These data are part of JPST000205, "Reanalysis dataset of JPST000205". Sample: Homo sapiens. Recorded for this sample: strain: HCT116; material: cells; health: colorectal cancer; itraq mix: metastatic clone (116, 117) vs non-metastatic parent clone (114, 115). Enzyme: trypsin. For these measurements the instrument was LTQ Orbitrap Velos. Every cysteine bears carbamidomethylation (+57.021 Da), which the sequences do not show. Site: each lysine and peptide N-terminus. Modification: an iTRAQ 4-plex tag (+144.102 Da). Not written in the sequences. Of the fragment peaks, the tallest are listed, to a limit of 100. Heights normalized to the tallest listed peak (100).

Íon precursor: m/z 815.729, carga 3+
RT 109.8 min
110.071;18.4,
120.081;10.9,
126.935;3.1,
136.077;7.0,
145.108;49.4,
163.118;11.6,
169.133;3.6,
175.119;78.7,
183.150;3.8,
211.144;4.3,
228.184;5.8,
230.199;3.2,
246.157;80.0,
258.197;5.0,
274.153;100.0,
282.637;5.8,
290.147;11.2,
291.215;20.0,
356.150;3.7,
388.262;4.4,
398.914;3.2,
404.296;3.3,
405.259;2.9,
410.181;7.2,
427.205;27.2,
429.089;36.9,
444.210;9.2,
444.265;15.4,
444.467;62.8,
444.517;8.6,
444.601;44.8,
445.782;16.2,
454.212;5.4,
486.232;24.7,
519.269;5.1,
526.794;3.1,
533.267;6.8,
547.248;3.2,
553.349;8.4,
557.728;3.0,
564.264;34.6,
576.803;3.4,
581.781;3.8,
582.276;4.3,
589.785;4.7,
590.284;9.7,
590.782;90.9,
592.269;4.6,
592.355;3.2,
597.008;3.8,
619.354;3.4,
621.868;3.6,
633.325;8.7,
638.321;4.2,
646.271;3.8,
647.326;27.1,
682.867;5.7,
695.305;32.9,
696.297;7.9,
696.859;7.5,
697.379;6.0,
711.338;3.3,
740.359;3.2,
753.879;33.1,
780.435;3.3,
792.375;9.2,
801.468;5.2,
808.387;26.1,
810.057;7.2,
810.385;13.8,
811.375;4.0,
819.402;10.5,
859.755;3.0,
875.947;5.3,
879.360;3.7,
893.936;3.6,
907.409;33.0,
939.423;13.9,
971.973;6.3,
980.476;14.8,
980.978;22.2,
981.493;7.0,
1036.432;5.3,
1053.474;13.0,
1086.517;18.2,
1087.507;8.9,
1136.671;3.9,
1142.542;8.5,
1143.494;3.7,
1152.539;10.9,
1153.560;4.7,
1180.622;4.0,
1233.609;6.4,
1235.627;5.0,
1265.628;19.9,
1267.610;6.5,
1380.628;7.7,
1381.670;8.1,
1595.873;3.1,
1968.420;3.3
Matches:
#1 EPDCFKDIVNMLMHHDR (confidence 0.99)
Explained intensity: 65%
Cleavages seen: 14 of 16
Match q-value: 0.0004
Source protein: Glycogen phosphorylase, brain form (PYGB, P11216)
Location: 755-771
Order taken from the database: P2-D3, F5-K6
Annotated peaks:
ion	m/z
y1 +R	175.12
y2 +D	290.15
y3 +H	427.21
y4 +H	564.26
y4^2+	282.64
y5 +M	695.31
y6 +L	808.39
y7 +M	939.42
y8 +N	1053.47
y9 +V	1152.54
y10 +I	1265.63
y10^2+	633.33
y14^2+	980.48
y16^2+ +PD	1086.52
b1 +E	274.15
b3 +PD	486.23
b4 +C	646.27
b6^2+ +FK	533.27
b7^2+ +D	590.78
b8^2+ +I	647.33
b9^2+ +V	696.86
b10^2+ +N	753.88
b11^2+ +M	819.40
b12^2+ +L	875.95
y3-NH3	410.18
y8-NH3	1036.43
y14-NH3^2+	971.97
b7-H2O^2+	581.78
b7-NH3^2+	582.28
b8-H2O^2+	638.32
b11-H2O^2+	810.39
a1	246.16
p-NH3^3+	810.06
internal PDCFKD	907.41
immonium H	110.07
immonium F	120.08
intact tag	145.11
y14^2+ isotope	980.98